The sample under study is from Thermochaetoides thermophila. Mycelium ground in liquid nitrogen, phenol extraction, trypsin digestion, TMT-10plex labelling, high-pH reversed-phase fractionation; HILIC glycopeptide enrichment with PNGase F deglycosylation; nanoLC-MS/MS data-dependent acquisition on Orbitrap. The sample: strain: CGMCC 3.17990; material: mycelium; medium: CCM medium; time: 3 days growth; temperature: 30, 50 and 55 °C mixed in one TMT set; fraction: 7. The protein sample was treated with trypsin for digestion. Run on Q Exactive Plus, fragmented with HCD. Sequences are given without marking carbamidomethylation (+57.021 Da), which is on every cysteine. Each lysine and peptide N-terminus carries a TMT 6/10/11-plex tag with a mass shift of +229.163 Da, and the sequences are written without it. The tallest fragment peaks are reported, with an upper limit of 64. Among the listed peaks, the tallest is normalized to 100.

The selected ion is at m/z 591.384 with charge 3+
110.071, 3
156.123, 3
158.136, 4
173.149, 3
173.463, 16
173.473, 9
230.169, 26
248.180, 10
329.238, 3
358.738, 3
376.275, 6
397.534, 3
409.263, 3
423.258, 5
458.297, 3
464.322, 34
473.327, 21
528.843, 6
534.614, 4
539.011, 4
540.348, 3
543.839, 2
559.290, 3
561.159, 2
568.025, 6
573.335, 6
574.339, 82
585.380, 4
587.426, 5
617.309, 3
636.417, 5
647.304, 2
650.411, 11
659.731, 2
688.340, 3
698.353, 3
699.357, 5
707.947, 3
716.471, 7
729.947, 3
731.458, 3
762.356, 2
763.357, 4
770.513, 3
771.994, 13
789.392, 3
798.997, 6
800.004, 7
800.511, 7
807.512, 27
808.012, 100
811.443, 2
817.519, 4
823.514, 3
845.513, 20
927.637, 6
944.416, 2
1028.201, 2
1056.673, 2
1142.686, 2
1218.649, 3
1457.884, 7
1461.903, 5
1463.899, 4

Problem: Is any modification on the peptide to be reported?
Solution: No, none.

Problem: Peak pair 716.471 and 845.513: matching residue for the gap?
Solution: With a residue mass of 129.043, glutamate (E) matches the gap of 129.042.

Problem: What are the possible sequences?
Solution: KEEPKPK
Estimated probability: 0.98
Competing matches: none close

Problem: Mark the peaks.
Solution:
- 376.275: y1
- 473.327: y2
- 927.637: y4
- 464.322: y4++
- 1056.673: y5
- 528.843: y5++
- 587.426: b1
- 716.471: b2
- 358.738: b2++
- 845.513: b3
- 423.258: b3++
- 650.411: b5++
- 817.519: a3
- 585.380: precursor-H2O+++
- 230.169: tag ion

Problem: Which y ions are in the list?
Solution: y1, y2, y4 and y5.

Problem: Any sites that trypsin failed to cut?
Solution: Yes, 1; the enzyme did not cut after K1.